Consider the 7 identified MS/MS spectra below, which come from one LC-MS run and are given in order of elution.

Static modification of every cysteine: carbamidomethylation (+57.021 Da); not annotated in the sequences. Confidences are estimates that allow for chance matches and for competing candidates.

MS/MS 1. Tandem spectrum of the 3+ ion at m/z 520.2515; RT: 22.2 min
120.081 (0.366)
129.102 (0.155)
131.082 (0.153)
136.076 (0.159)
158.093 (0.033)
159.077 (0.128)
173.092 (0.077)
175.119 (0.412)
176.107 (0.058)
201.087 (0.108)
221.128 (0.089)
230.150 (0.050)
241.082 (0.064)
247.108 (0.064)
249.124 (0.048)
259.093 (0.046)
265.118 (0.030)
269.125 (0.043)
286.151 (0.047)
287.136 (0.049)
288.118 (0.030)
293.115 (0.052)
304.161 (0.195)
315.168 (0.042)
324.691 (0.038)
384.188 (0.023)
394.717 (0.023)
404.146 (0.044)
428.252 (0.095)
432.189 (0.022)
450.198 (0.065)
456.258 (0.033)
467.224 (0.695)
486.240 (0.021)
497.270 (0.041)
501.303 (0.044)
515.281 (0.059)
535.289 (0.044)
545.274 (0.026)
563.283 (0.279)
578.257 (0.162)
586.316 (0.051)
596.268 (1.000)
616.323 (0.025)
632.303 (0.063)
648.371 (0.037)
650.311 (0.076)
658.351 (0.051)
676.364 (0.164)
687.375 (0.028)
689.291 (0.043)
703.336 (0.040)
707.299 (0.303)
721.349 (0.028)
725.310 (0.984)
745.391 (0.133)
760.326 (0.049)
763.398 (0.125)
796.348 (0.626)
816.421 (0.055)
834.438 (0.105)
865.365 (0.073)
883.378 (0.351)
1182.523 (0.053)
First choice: FTKGEISAEEYER, probability 99%
Mods: none
Elemental formula: C68H103N17O25
Cleavages seen: 10 of 12
Protein: 5-methyltetrahydropteroyltriglutamate--homocysteine S-methyltransferase (SMACR_05345, A0A8S8ZWH3)
Taxon: Sordaria macrospora
Interpreted peaks:
120.081 (0.366) immonium F
129.102 (0.155) none
131.082 (0.153) internal-SA-CO
136.076 (0.159) immonium Y
158.093 (0.033) y1-NH3
159.077 (0.128) internal-SA
173.092 (0.077) internal-AE-CO
175.119 (0.412) y1
176.107 (0.058) none
201.087 (0.108) internal-AE
221.128 (0.089) a2
230.150 (0.050) internal-TK
241.082 (0.064) internal-EE-H2O
247.108 (0.064) none
249.124 (0.048) b2
259.093 (0.046) internal-EE
265.118 (0.030) internal-EY-CO
269.125 (0.043) none
286.151 (0.047) y2-H2O
287.136 (0.049) y2-NH3
288.118 (0.030) internal-SAE
293.115 (0.052) internal-EY
304.161 (0.195) y2
315.168 (0.042) internal-KGE
324.691 (0.038) none
384.188 (0.023) none
394.717 (0.023) none
404.146 (0.044) none
428.252 (0.095) internal-KGEI
432.189 (0.022) none
450.198 (0.065) y3-NH3
456.258 (0.033) none
467.224 (0.695) y3
486.240 (0.021) none
497.270 (0.041) none
501.303 (0.044) none
515.281 (0.059) none
535.289 (0.044) a5
545.274 (0.026) b5-H2O
563.283 (0.279) b5
578.257 (0.162) y4-H2O
586.316 (0.051) none
596.268 (1.000) y4
616.323 (0.025) none
632.303 (0.063) none
648.371 (0.037) a6
650.311 (0.076) none
658.351 (0.051) b6-H2O
676.364 (0.164) b6
687.375 (0.028) none
689.291 (0.043) none
703.336 (0.040) none
707.299 (0.303) y5-H2O
721.349 (0.028) none
725.310 (0.984) y5
745.391 (0.133) b7-H2O
760.326 (0.049) none
763.398 (0.125) b7
796.348 (0.626) y6
816.421 (0.055) b8-H2O
834.438 (0.105) b8
865.365 (0.073) y7-H2O
883.378 (0.351) y7
1182.523 (0.053) y10

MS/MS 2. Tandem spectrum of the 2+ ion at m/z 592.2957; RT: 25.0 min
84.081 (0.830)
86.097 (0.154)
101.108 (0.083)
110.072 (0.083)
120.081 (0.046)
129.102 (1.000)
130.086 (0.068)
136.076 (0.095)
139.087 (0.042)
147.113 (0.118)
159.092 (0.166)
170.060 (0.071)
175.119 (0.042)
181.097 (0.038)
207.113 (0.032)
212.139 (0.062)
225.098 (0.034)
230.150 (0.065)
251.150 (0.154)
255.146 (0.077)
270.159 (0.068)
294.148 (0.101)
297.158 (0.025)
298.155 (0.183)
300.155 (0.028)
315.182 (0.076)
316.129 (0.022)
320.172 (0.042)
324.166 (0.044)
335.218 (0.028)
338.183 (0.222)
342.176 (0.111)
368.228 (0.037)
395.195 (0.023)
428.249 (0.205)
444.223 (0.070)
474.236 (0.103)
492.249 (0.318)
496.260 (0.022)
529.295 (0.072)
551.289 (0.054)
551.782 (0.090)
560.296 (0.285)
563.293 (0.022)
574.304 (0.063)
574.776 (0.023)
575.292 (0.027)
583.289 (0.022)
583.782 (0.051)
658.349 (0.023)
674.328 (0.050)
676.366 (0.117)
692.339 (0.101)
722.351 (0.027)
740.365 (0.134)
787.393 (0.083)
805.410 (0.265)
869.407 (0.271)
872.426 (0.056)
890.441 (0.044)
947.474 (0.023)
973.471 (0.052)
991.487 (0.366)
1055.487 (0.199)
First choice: KWEFTPTM[Oxidation]K, probability 99%
Mods: oxidation on M8
Elemental formula: C55H82N12O15S
Cleavages seen: 7 of 8
Protein: V-type proton ATPase catalytic subunit A (SMACR_07533, A0A8S8ZUJ3)
Taxon: Sordaria macrospora
Interpreted peaks:
84.081 (0.830) immonium K-NH3
86.097 (0.154) none
101.108 (0.083) a1
110.072 (0.083) none
120.081 (0.046) immonium F
129.102 (1.000) y1-H2O
130.086 (0.068) y1-NH3
136.076 (0.095) none
139.087 (0.042) none
147.113 (0.118) y1
159.092 (0.166) immonium W
170.060 (0.071) none
175.119 (0.042) none
181.097 (0.038) none
207.113 (0.032) none
212.139 (0.062) none
225.098 (0.034) none
230.150 (0.065) y2-CH4SO
251.150 (0.154) none
255.146 (0.077) none
270.159 (0.068) none
294.148 (0.101) y2
297.158 (0.025) none
298.155 (0.183) b2-NH3
300.155 (0.028) internal-TPT
315.182 (0.076) b2
316.129 (0.022) none
320.172 (0.042) none
324.166 (0.044) none
335.218 (0.028) none
338.183 (0.222) none
342.176 (0.111) none
368.228 (0.037) none
395.195 (0.023) y3
428.249 (0.205) y4-CH4SO
444.223 (0.070) b3
474.236 (0.103) y4-H2O
492.249 (0.318) y4
496.260 (0.022) none
529.295 (0.072) y5-CH4SO
551.289 (0.054) none
551.782 (0.090) none
560.296 (0.285) precursor-CH4SO^2
563.293 (0.022) none
574.304 (0.063) none
574.776 (0.023) none
575.292 (0.027) none
583.289 (0.022) precursor-H2O^2
583.782 (0.051) precursor-NH3^2
658.349 (0.023) none
674.328 (0.050) b5-H2O
676.366 (0.117) y6-CH4SO
692.339 (0.101) b5
722.351 (0.027) y6-H2O
740.365 (0.134) y6
787.393 (0.083) none
805.410 (0.265) y7-CH4SO
869.407 (0.271) y7
872.426 (0.056) b7-H2O
890.441 (0.044) b7
947.474 (0.023) none
973.471 (0.052) none
991.487 (0.366) y8-CH4SO
1055.487 (0.199) y8

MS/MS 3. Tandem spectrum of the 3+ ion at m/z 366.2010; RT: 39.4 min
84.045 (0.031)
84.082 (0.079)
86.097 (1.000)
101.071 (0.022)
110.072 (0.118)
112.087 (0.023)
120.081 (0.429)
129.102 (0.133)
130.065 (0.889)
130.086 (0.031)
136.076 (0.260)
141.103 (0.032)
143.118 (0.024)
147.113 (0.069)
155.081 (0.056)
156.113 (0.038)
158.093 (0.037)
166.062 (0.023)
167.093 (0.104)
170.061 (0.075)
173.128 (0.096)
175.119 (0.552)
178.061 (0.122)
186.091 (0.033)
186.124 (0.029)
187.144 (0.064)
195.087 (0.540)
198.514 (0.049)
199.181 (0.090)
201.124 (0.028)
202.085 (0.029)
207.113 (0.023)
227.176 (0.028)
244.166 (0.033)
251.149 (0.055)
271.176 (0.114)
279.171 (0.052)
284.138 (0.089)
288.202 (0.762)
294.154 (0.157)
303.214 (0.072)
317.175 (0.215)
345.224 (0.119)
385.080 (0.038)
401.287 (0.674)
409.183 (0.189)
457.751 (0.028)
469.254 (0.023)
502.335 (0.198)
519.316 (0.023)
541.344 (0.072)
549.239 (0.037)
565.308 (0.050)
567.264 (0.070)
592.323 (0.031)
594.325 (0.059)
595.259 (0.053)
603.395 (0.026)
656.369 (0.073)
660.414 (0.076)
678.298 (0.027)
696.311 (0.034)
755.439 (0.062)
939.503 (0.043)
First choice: GHVDWTIIR, probability 99%
Mods: none
Elemental formula: C50H77N15O13
Cleavages seen: 7 of 8
Protein: allantoicase (SMACR_02497, A0A8S8ZGK0)
Taxon: Sordaria macrospora
Interpreted peaks:
84.045 (0.031) none
84.082 (0.079) none
86.097 (1.000) immonium L/I
101.071 (0.022) none
110.072 (0.118) immonium H
112.087 (0.023) immonium R-NH3
120.081 (0.429) none
129.102 (0.133) none
130.065 (0.889) none
130.086 (0.031) none
136.076 (0.260) none
141.103 (0.032) none
143.118 (0.024) none
147.113 (0.069) none
155.081 (0.056) none
156.113 (0.038) none
158.093 (0.037) y1-NH3
166.062 (0.023) none
167.093 (0.104) a2
170.061 (0.075) none
173.128 (0.096) none
175.119 (0.552) y1
178.061 (0.122) none
186.091 (0.033) none
186.124 (0.029) none
187.144 (0.064) none
195.087 (0.540) b2
198.514 (0.049) none
199.181 (0.090) internal-II-CO
201.124 (0.028) none
202.085 (0.029) none
207.113 (0.023) none
227.176 (0.028) internal-II
244.166 (0.033) none
251.149 (0.055) none
271.176 (0.114) y2-NH3
279.171 (0.052) none
284.138 (0.089) none
288.202 (0.762) y2
294.154 (0.157) b3
303.214 (0.072) none
317.175 (0.215) none
345.224 (0.119) none
385.080 (0.038) none
401.287 (0.674) y3
409.183 (0.189) b4
457.751 (0.028) none
469.254 (0.023) none
502.335 (0.198) y4
519.316 (0.023) none
541.344 (0.072) none
549.239 (0.037) none
565.308 (0.050) none
567.264 (0.070) a5
592.323 (0.031) none
594.325 (0.059) none
595.259 (0.053) b5
603.395 (0.026) none
656.369 (0.073) none
660.414 (0.076) none
678.298 (0.027) b6-H2O
696.311 (0.034) b6
755.439 (0.062) none
939.503 (0.043) none

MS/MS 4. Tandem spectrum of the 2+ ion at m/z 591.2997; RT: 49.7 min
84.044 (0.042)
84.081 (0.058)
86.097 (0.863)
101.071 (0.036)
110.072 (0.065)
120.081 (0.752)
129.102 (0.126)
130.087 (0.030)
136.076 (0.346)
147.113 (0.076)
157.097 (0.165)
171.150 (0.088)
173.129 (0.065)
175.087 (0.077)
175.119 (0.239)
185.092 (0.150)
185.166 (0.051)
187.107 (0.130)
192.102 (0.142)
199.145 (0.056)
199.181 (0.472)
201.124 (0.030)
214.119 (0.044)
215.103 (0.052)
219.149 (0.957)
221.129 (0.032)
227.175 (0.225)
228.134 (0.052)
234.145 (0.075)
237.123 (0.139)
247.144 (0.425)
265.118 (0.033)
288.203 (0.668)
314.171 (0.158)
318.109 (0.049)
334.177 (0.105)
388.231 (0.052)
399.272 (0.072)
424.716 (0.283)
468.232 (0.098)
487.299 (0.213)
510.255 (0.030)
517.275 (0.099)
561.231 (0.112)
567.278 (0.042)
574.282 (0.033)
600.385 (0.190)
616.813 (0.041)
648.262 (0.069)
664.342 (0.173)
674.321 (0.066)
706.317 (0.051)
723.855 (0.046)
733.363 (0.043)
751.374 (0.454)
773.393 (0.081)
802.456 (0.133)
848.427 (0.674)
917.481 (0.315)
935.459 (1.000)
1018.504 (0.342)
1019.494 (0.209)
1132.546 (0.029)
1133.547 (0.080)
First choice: FVSPSFNDIR, probability 99%
Mods: none
Elemental formula: C54H80N14O16
Cleavages seen: 7 of 9
Protein: IMP-specific 5'-nucleotidase 1 (SMACR_05391, A0A8S8ZNF0)
Taxon: Sordaria macrospora
Interpreted peaks:
84.044 (0.042) none
84.081 (0.058) none
86.097 (0.863) immonium L/I
101.071 (0.036) none
110.072 (0.065) none
120.081 (0.752) immonium F
129.102 (0.126) none
130.087 (0.030) none
136.076 (0.346) none
147.113 (0.076) none
157.097 (0.165) internal-SP-CO
171.150 (0.088) none
173.129 (0.065) none
175.087 (0.077) none
175.119 (0.239) y1
185.092 (0.150) internal-SP
185.166 (0.051) none
187.107 (0.130) internal-VS
192.102 (0.142) none
199.145 (0.056) none
199.181 (0.472) none
201.124 (0.030) none
214.119 (0.044) none
215.103 (0.052) none
219.149 (0.957) a2
221.129 (0.032) none
227.175 (0.225) none
228.134 (0.052) none
234.145 (0.075) none
237.123 (0.139) none
247.144 (0.425) b2
265.118 (0.033) none
288.203 (0.668) y2
314.171 (0.158) none
318.109 (0.049) none
334.177 (0.105) b3
388.231 (0.052) none
399.272 (0.072) none
424.716 (0.283) y7^2
468.232 (0.098) y8^2
487.299 (0.213) none
510.255 (0.030) none
517.275 (0.099) y4
561.231 (0.112) internal-PSFND
567.278 (0.042) none
574.282 (0.033) none
600.385 (0.190) none
616.813 (0.041) none
648.262 (0.069) none
664.342 (0.173) y5
674.321 (0.066) none
706.317 (0.051) none
723.855 (0.046) none
733.363 (0.043) y6-H2O
751.374 (0.454) y6
773.393 (0.081) none
802.456 (0.133) none
848.427 (0.674) y7
917.481 (0.315) none
935.459 (1.000) y8
1018.504 (0.342) none
1019.494 (0.209) none
1132.546 (0.029) none
1133.547 (0.080) none

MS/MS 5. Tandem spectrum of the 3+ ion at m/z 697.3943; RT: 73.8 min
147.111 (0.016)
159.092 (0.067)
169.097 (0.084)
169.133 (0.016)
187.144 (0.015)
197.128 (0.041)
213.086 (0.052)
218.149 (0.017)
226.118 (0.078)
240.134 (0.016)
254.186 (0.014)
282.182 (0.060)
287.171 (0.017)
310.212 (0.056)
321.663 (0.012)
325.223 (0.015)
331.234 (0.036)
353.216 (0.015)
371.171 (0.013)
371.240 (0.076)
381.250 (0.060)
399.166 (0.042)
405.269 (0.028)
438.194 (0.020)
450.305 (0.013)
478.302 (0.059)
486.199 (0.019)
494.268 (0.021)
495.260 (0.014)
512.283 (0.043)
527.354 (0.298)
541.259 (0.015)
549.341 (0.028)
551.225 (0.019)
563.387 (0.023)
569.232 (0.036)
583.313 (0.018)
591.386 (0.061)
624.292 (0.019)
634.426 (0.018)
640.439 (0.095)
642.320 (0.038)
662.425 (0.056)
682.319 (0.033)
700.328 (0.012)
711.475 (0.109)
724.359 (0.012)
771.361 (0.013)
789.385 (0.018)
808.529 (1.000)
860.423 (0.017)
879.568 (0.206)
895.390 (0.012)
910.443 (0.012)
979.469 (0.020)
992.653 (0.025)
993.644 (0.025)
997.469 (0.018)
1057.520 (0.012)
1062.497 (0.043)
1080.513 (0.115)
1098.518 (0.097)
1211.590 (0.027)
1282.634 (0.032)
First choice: GKTPQPDWSTIAPALPVLAK, probability 99%
Mods: none
Elemental formula: C97H156N24O27
Cleavages seen: 14 of 19
Protein: Importin subunit alpha (SMACR_03949, A0A8S9A354)
Taxon: Sordaria macrospora
Interpreted peaks:
147.111 (0.016) y1
159.092 (0.067) immonium W
169.097 (0.084) b2-NH3
169.133 (0.016) internal-PV-CO
187.144 (0.015) none
197.128 (0.041) internal-PV
213.086 (0.052) internal-PD
218.149 (0.017) y2
226.118 (0.078) internal-PQ
240.134 (0.016) internal-APA
254.186 (0.014) none
282.182 (0.060) internal-IAP
287.171 (0.017) b3
310.212 (0.056) internal-LPV
321.663 (0.012) none
325.223 (0.015) none
331.234 (0.036) y3
353.216 (0.015) internal-IAPA
371.171 (0.013) none
371.240 (0.076) none
381.250 (0.060) internal-ALPV
399.166 (0.042) internal-PDW
405.269 (0.028) none
438.194 (0.020) none
450.305 (0.013) none
478.302 (0.059) internal-PALPV
486.199 (0.019) internal-PDWS
494.268 (0.021) b5-H2O
495.260 (0.014) b5-NH3
512.283 (0.043) b5
527.354 (0.298) y5
541.259 (0.015) none
549.341 (0.028) none
551.225 (0.019) none
563.387 (0.023) none
569.232 (0.036) none
583.313 (0.018) none
591.386 (0.061) internal-PALPVL
624.292 (0.019) none
634.426 (0.018) none
640.439 (0.095) y6
642.320 (0.038) none
662.425 (0.056) none
682.319 (0.033) none
700.328 (0.012) internal-PDWSTI
711.475 (0.109) y7
724.359 (0.012) b7
771.361 (0.013) none
789.385 (0.018) none
808.529 (1.000) y8
860.423 (0.017) none
879.568 (0.206) y9
895.390 (0.012) none
910.443 (0.012) b8
979.469 (0.020) b9-H2O
992.653 (0.025) y10
993.644 (0.025) none
997.469 (0.018) b9
1057.520 (0.012) none
1062.497 (0.043) none
1080.513 (0.115) b10-H2O
1098.518 (0.097) b10
1211.590 (0.027) b11
1282.634 (0.032) b12

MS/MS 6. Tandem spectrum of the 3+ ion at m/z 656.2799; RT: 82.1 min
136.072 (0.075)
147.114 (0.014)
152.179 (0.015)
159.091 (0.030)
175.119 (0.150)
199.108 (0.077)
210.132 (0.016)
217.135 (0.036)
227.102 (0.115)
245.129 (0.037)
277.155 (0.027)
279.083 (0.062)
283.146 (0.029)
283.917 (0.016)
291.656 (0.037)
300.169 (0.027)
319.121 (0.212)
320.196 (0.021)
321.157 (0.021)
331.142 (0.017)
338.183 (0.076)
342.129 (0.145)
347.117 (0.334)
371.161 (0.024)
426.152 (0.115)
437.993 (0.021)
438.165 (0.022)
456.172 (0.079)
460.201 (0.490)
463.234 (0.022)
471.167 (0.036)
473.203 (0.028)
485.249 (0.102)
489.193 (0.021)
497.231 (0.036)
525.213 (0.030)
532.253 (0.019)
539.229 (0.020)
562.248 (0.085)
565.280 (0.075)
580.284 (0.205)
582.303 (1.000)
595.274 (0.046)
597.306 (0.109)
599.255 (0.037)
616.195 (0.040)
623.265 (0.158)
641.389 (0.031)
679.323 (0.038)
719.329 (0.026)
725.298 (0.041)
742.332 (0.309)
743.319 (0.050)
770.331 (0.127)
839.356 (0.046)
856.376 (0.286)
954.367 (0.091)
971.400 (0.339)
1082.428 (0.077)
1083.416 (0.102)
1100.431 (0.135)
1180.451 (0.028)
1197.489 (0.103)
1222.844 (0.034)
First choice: CWLYFPEDNCPFYR, probability 99%
Mods: only the fixed ones
Elemental formula: C92H119N21O24S2
Cleavages seen: 12 of 13
Protein: Amine oxidase domain-containing protein (SMACR_02507, A0A8S8ZV60)
Taxon: Sordaria macrospora
Interpreted peaks:
136.072 (0.075) none
147.114 (0.014) none
152.179 (0.015) none
159.091 (0.030) immonium W
175.119 (0.150) y1
199.108 (0.077) internal-PE-CO
210.132 (0.016) none
217.135 (0.036) internal-FP-CO
227.102 (0.115) internal-PE
245.129 (0.037) internal-FP
277.155 (0.027) internal-LY
279.083 (0.062) none
283.146 (0.029) y4-NH3^2
283.917 (0.016) none
291.656 (0.037) y4^2
300.169 (0.027) internal-WL
319.121 (0.212) a2
320.196 (0.021) none
321.157 (0.021) y2-NH3
331.142 (0.017) none
338.183 (0.076) y2
342.129 (0.145) internal-PED
347.117 (0.334) b2
371.161 (0.024) none
426.152 (0.115) none
437.993 (0.021) none
438.165 (0.022) none
456.172 (0.079) internal-PEDN
460.201 (0.490) b3
463.234 (0.022) internal-WLY
471.167 (0.036) none
473.203 (0.028) none
485.249 (0.102) y3
489.193 (0.021) none
497.231 (0.036) none
525.213 (0.030) none
532.253 (0.019) none
539.229 (0.020) none
562.248 (0.085) none
565.280 (0.075) y4-NH3
580.284 (0.205) none
582.303 (1.000) y4
595.274 (0.046) none
597.306 (0.109) none
599.255 (0.037) y9^2
616.195 (0.040) none
623.265 (0.158) b4
641.389 (0.031) none
679.323 (0.038) none
719.329 (0.026) none
725.298 (0.041) y5-NH3
742.332 (0.309) y5
743.319 (0.050) none
770.331 (0.127) b5
839.356 (0.046) y6-NH3
856.376 (0.286) y6
954.367 (0.091) y7-NH3
971.400 (0.339) y7
1082.428 (0.077) y8-H2O
1083.416 (0.102) y8-NH3
1100.431 (0.135) y8
1180.451 (0.028) none
1197.489 (0.103) y9
1222.844 (0.034) none

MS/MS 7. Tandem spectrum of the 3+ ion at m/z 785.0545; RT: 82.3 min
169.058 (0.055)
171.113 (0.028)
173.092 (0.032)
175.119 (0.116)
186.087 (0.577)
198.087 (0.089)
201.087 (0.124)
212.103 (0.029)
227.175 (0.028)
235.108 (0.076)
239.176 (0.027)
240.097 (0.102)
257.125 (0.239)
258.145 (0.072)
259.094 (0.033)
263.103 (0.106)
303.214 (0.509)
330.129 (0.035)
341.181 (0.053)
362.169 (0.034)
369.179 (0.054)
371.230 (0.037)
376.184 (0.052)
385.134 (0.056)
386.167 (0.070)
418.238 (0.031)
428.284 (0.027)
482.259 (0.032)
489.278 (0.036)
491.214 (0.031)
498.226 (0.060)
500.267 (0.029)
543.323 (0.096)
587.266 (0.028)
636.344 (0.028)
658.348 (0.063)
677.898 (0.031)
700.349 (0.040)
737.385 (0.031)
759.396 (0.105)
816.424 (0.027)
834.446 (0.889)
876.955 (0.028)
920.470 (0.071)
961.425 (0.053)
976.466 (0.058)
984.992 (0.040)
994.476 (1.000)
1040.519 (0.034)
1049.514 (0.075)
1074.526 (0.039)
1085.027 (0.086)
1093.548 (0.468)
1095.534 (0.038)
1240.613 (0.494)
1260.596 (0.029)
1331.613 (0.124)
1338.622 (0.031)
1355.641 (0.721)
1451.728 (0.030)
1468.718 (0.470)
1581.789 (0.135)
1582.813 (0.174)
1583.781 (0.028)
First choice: NAAEESGLLLDFVCPTFADKR, probability 99%
Mods: only the fixed ones
Elemental formula: C103H161N27O34S
Cleavages seen: 16 of 20
Protein: FAD-binding PCMH-type domain-containing protein (SMACR_08600, A0A8S8ZRG8)
Taxon: Sordaria macrospora
Interpreted peaks:
169.058 (0.055) b2-NH3
171.113 (0.028) internal-GL
173.092 (0.032) internal-AE-CO
175.119 (0.116) y1
186.087 (0.577) b2
198.087 (0.089) none
201.087 (0.124) internal-AE
212.103 (0.029) none
227.175 (0.028) internal-LL
235.108 (0.076) internal-DF-CO
239.176 (0.027) none
240.097 (0.102) b3-NH3
257.125 (0.239) b3
258.145 (0.072) internal-SGL
259.094 (0.033) internal-EE
263.103 (0.106) internal-DF
303.214 (0.509) y2
330.129 (0.035) internal-AEE
341.181 (0.053) none
362.169 (0.034) internal-DFV
369.179 (0.054) none
371.230 (0.037) internal-SGLL
376.184 (0.052) internal-LDF
385.134 (0.056) none
386.167 (0.070) b4
418.238 (0.031) y3
428.284 (0.027) none
482.259 (0.032) none
489.278 (0.036) y4
491.214 (0.031) none
498.226 (0.060) none
500.267 (0.029) none
543.323 (0.096) none
587.266 (0.028) none
636.344 (0.028) y5
658.348 (0.063) none
677.898 (0.031) none
700.349 (0.040) none
737.385 (0.031) y6
759.396 (0.105) none
816.424 (0.027) none
834.446 (0.889) y7
876.955 (0.028) none
920.470 (0.071) none
961.425 (0.053) none
976.466 (0.058) y8-H2O
984.992 (0.040) none
994.476 (1.000) y8
1040.519 (0.034) y18-NH3^2
1049.514 (0.075) none
1074.526 (0.039) none
1085.027 (0.086) none
1093.548 (0.468) y9
1095.534 (0.038) b11-H2O
1240.613 (0.494) y10
1260.596 (0.029) b12
1331.613 (0.124) none
1338.622 (0.031) y11-NH3
1355.641 (0.721) y11
1451.728 (0.030) none
1468.718 (0.470) y12
1581.789 (0.135) y13
1582.813 (0.174) none
1583.781 (0.028) none

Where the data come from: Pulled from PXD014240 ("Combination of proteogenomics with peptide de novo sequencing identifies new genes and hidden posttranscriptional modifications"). This one is from Sordaria macrospora. Experimental condition: strain: R19027 (wild type); genotype: wild type; genome: PRJNA391581; material: mycelium; time: 7 days; medium: BMM liquid medium; method: trypsin digestion, pH 8. Protease: trypsin.